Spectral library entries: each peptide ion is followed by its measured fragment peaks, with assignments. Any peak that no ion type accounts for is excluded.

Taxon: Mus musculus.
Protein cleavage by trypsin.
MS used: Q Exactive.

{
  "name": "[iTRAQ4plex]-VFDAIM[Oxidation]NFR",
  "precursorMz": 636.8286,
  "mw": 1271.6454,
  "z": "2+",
  "mz_array": [120.0810, 145.1080, 158.0920, 175.1190, 216.1810, 244.1780, 305.1610, 322.1880, 334.1390, 419.2020, 436.2310, 506.2730, 519.2670, 577.3100, 604.8320, 632.3540, 690.3940, 703.3880, 767.3860, 818.4150, 882.4140, 965.4840, 1029.4750],
  "intensity_array": [0.44, 0.50, 0.14, 0.54, 0.18, 0.24, 0.09, 0.08, 0.06, 0.07, 0.11, 0.47, 0.14, 0.42, 0.51, 0.15, 0.11, 0.85, 0.11, 0.37, 0.06, 1.00, 0.06],
  "ion": ["imm(F)", "whole tag", "y1-NH3", "y1", "a1", "b1", "y2-NH3", "y2", "int. FDA", "y3-NH3", "y3", "b3", "y4-CH4SO", "b4", "precursor-CH4SO++", "y5-CH4SO", "b5", "y6-CH4SO", "y6", "y7-CH4SO", "y7", "y8-CH4SO", "y8"]
}
Assignment confidence: secure, 99%

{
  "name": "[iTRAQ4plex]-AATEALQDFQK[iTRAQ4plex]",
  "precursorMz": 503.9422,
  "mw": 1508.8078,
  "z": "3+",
  "mz_array": [101.0710, 102.0550, 120.0810, 145.1080, 216.1460, 244.0930, 287.1830, 291.2150, 370.2210, 388.2320, 396.2120, 401.2640, 402.2460, 419.2730, 489.2790, 499.2640, 517.2740, 560.3180, 566.3420, 570.3010, 588.3110, 681.3690, 701.3960, 792.4010, 809.4270],
  "intensity_array": [0.09, 0.09, 0.41, 0.39, 0.08, 0.08, 0.10, 0.98, 0.13, 0.13, 0.07, 0.11, 0.33, 0.16, 0.08, 0.11, 0.73, 0.07, 0.28, 0.09, 1.00, 0.27, 0.08, 0.14, 0.07],
  "ion": ["imm(Q)", "imm(E)", "imm(F)", "whole tag", "b1", "int. QD", "b2", "y1", "b3-H2O", "b3", "y5-H2O++", "y2-H2O", "y2-NH3", "y2", "a4", "b4-H2O", "b4", "a5", "y3", "b5-H2O", "b5", "y4", "b6", "y5-NH3", "y5"]
}
Assignment confidence: secure, 99%